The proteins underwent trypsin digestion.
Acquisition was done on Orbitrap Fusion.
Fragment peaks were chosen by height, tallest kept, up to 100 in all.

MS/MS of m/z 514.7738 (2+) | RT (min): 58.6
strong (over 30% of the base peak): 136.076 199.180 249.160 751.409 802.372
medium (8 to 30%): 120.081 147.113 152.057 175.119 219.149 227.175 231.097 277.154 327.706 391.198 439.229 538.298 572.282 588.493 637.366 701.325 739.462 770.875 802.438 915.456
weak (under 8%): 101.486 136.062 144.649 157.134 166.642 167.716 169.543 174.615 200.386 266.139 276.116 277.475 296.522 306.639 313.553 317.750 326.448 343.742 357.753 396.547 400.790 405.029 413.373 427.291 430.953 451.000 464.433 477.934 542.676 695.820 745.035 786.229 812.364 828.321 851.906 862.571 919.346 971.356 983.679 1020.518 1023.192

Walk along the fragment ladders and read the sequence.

From precursor m/z 514.7738 and charge 2+, the neutral mass comes to 1027.533 Da.

y series from the C-terminal end, starting value H2O + H+ (19.018):
y1 175.119: +156.101 = R
y? 572.282: +397.163 = an unread stretch
y? 701.325: +129.043 = E
y? 802.372: +101.047 = T
y? 915.456: +113.084 = L/I
Remainder from the last y ion to MH+: 113.08 = L/I

That gives LLTE<gap 397.163>R; these steps do not settle the rest. Any L could be I.

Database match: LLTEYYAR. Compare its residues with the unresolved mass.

- YYA: calculated 397.164, observed 397.163
The whole peptide comes to 1027.534 Da, against 1027.533 measured.

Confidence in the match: 99%
Marked peaks: 802.372 y6, 199.180 a2, 136.076 imm. Y, 572.282 y4, 175.119 y1, 227.175 b2, 701.325 y5, 915.456 y7